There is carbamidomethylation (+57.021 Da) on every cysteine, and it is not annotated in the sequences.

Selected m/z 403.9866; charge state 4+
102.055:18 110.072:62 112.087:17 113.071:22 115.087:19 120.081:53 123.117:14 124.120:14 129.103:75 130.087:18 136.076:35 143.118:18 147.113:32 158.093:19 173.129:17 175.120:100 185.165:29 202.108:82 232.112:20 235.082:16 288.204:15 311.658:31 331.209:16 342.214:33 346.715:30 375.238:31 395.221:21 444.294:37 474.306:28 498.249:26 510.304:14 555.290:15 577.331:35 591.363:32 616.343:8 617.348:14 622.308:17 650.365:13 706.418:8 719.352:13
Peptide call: KAAAPAVADKETVLTK
Assignment confidence: low, 60%
Lower-ranked matches: other, low, 40%
Ion assignments:
102.055 18 imm E
110.072 62 ?
112.087 17 ?
113.071 22 ?
115.087 19 ?
120.081 53 ?
123.117 14 ?
124.120 14 ?
129.103 75 y1-H2O+
130.087 18 y1-NH3+
136.076 35 ?
143.118 18 ?
147.113 32 y1+
158.093 19 ?
173.129 17 ?
175.120 100 ?
185.165 29 ?
202.108 82 ?
232.112 20 ?
235.082 16 ?
288.204 15 ?
311.658 31 ?
331.209 16 ?
342.214 33 b4+
346.715 30 ?
375.238 31 ?
395.221 21 ?
444.294 37 ?
474.306 28 ?
498.249 26 ?
510.304 14 b6+
555.290 15 ?
577.331 35 ?
591.363 32 b7-H2O+
616.343 8 ?
617.348 14 ?
622.308 17 ?
650.365 13 ?
706.418 8 ?
719.352 13 ?

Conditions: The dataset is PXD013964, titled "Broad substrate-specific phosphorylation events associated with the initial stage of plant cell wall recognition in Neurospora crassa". The sample was obtained from Neurospora crassa. Recorded for this sample: strain: FGSC 2489; genotype: wild type; medium: Vogel's salts, pre-grown on 2% sucrose; treatment: D-xylose; dose: 2 mM; time: 2 minute. Proteins were subjected to digestion with trypsin. The instrument in this experiment was Q Exactive.